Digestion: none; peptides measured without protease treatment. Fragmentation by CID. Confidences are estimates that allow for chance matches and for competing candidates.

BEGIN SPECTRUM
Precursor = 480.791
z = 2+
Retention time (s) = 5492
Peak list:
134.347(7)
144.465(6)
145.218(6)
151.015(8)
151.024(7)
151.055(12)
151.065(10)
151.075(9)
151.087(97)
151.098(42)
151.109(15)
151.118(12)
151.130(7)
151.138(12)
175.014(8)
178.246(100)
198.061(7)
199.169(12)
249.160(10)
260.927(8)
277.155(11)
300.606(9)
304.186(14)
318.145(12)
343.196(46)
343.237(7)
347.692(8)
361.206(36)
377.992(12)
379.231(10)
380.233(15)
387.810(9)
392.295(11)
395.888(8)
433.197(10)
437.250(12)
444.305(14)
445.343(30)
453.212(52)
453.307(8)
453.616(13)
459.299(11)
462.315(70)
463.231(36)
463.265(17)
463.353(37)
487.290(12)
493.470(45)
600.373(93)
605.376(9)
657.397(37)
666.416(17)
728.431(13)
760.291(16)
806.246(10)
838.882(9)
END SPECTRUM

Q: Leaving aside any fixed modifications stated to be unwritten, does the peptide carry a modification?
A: Modifications to report: none.

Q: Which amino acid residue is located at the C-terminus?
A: Leucine or isoleucine [L/I].

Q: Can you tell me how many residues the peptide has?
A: 9 amino acid residues.

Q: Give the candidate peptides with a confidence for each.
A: IYPLLGATL
Certainty: 0.99

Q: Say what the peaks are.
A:
a2 249.160
b2 277.155
y3 304.186
y4-18 343.196
y4 361.206
b4 487.290
b5 600.373
b6 657.397
y7-18 666.416
b7 728.431

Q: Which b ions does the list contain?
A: b2, b4, b5, b6 and b7.